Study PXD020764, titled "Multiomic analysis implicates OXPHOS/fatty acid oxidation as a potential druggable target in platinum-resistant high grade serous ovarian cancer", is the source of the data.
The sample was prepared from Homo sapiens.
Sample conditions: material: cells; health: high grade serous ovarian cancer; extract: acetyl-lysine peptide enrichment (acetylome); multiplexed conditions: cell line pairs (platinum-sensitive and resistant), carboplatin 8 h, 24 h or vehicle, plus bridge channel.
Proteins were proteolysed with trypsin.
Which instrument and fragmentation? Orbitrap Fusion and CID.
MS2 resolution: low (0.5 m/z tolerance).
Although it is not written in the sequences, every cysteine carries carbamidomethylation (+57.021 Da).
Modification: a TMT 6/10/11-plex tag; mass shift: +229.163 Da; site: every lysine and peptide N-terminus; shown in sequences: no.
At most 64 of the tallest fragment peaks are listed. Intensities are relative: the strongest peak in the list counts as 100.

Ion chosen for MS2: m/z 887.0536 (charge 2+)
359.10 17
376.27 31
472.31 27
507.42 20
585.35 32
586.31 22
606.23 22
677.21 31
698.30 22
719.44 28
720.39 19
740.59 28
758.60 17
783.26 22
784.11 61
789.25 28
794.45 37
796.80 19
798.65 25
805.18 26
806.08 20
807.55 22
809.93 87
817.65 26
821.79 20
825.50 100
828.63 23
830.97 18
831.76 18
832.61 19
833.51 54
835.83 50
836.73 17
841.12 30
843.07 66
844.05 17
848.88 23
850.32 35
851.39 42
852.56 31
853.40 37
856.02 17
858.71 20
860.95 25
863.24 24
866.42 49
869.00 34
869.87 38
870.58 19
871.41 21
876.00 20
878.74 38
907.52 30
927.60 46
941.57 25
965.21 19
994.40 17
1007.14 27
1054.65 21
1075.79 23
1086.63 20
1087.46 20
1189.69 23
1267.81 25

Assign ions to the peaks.
| m/z | ion |
|---|---|
| 376.27 | y1 +K |
| 507.42 | y2 +M |
| 606.23 | y3 +V |
| 719.44 | y4 +L |
| 832.61 | y5 +I |
| 1075.79 | y7 +NE |
| 359.10 | b1 +E |
| 472.31 | b2 +L |
| 585.35 | b3 +I |
| 698.30 | b4 +I |
| 941.57 | b6 +NE |
| 1054.65 | b7 +I |
| 794.45 | b5-H2O |

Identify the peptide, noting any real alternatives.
{"ELIINEILVMK": "99%"}

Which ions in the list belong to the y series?
y1, y2, y3, y4, y5 and y7.

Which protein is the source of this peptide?
Serine/threonine-protein kinase PAK 2 (PAK2, Q13177), residues 289 to 299.

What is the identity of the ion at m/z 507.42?
Peak m/z 507.42 -> y2: the last 2 residues (MK), charge 1+.